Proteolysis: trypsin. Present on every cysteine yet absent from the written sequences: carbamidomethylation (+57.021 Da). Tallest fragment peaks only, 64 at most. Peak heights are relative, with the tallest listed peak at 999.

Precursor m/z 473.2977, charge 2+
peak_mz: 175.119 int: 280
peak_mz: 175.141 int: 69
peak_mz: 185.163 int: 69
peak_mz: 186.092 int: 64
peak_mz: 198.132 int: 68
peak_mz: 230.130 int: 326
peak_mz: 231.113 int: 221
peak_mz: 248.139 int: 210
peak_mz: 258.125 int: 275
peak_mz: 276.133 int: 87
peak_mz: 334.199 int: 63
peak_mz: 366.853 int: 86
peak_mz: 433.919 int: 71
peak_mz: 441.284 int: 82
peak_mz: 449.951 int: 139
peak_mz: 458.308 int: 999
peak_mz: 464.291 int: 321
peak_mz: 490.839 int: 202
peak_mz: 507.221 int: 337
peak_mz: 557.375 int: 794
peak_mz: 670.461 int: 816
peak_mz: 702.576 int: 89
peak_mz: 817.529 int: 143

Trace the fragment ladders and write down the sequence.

The 2+ precursor at m/z 473.2977 corresponds to a neutral mass of 944.581 Da.

In the y series, reading runs from the C-terminus and begins at water plus a proton (19.018):
y1 175.119: +156.101 = R
y ion 458.308: +283.189 = a stretch that the mass alone does not identify
y ion 557.375: +99.067 = V
y ion 670.461: +113.086 = L/I
y ion 817.529: +147.068 = F
From: last y ion; to: whole peptide (MH+); difference: 128.06 = Q

From these steps alone: QFLV(283.189 Da)R. Mass does not tell L from I, so L stands for either.

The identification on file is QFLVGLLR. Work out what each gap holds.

283.189 Da is GLL, whose residues add up to 283.190.
The peptide's calculated mass is 944.581 Da.

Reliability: very high, 99%
Assignments: y1 175.119, a2 248.139, b2-H2O 258.125, b2 276.133, y4-NH3 441.284, y4 458.308, precursor-H2O²⁺ 464.291, y5 557.375, y6 670.461, y7 817.529